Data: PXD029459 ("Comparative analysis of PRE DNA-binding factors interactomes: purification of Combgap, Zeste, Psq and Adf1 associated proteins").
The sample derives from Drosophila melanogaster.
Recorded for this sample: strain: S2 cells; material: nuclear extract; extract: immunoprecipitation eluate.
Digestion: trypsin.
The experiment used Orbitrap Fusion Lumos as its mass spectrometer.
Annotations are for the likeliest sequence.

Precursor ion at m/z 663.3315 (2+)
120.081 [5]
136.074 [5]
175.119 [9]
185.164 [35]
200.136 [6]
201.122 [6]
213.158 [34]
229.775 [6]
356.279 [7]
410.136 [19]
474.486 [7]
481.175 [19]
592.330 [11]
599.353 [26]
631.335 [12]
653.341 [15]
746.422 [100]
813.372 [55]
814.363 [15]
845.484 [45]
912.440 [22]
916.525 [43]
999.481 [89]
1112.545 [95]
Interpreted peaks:
175.119 y(1) +R
599.353 y(5)
746.422 y(6) +F
845.484 y(7) +V
916.525 y(8) +A
410.136 b(3) +DFM(ox)
481.175 b(4) +A
631.335 prec-CH4SO^2
120.081 imm(F)
Peptide call: DFM(ox)AVFPDLVR
Estimated confidence: firm
Modified residues: oxidation on M3
Formula: C61H92N14O17S
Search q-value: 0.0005